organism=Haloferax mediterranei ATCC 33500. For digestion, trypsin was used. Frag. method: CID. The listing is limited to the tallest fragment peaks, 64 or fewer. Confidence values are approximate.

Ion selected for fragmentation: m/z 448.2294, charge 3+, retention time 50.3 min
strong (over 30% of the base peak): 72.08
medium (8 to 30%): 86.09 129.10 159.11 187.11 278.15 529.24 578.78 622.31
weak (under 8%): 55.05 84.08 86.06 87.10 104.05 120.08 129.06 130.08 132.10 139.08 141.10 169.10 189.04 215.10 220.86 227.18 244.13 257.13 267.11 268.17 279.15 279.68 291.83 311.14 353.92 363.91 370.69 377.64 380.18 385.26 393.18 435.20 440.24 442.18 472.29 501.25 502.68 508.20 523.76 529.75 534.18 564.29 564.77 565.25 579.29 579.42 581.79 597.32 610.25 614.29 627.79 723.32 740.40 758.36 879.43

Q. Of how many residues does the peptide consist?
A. Peptide length = 12 residues.

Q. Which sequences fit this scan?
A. VSVGIEHIDDMK (prob. 99%)

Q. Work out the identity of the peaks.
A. 72.08 is imm(V); 529.24 is y9 2+; 159.11 is a2; 578.78 is y10 2+; 622.31 is y11 2+; 278.15 is y2; 187.11 is b2; 129.10 is y1-H2O; 86.09 is imm(L/I); 104.05 is imm(M); 244.13 is internal SVG; 130.08 is y1-NH3; 435.20 is y7-H2O 2+; 169.10 is b2-H2O; 84.08 is imm(K-NH3); 268.17 is b3-H2O; 508.20 is y4; 758.36 is y6; 393.18 is y3; 267.11 is internal EH

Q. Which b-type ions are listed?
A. b2.

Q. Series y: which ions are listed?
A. y2, y3, y4, y6, y9, y10 and y11.

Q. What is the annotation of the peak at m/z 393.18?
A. m/z 393.18, ion y3, the last 3 residues (DMK), charge 1+.